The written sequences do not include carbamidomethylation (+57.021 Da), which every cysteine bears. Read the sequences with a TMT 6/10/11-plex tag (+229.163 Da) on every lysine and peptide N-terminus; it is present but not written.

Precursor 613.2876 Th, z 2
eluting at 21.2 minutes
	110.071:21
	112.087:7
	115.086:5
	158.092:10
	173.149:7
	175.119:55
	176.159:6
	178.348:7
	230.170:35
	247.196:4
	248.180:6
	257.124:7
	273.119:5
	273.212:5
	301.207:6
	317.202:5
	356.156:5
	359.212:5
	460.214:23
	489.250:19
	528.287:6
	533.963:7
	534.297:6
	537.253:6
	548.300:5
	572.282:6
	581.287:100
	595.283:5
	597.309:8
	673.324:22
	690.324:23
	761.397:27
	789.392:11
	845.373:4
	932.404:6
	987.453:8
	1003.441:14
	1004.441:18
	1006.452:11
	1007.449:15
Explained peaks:
175.119 y1 +R
317.202 b1 +S
489.250 b3 +GD
690.324 b6 +SGG
789.392 b7 +V
158.092 y1-NH3
273.119 y2-NH3
673.324 y7-CH4SO
845.373 y9-CH4SO
987.453 b9-CH4SO
761.397 a7
581.287 p-CH4SO++
112.087 imm R-NH3
230.170 cleaved tag
Putative IDs:
* SGDSGGVM(+15.99)DR | 99%
Modifications: oxidation on M8; Chemical formula: C44[13C]4H81N14[15N]O20S; Calculated mass: 1224.5608 Da; Explained intensity: 60%; Bond coverage: 5 of 9; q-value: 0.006; Residues whose order the peaks leave open: G2-D3, S4-G6, M8-D9

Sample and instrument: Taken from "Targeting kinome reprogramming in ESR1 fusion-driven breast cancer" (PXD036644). Species listed for the study: Homo sapiens and Mus musculus. Cryo-pulverized tumors lysed in 8M urea, LysC/trypsin digested, TMT11 labelled, high-pH RP fractionated (96 to 25 fractions); Fe-NTA phosphopeptide enrichment; Easy-nLC 1200 with Orbitrap Fusion Lumos, HCD. Recorded for this sample: material: patient-derived xenograft tumor; clinical group: ER-positive breast cancer; fraction: 04. Proteolytic enzyme: trypsin. Peptides were fragmented with HCD.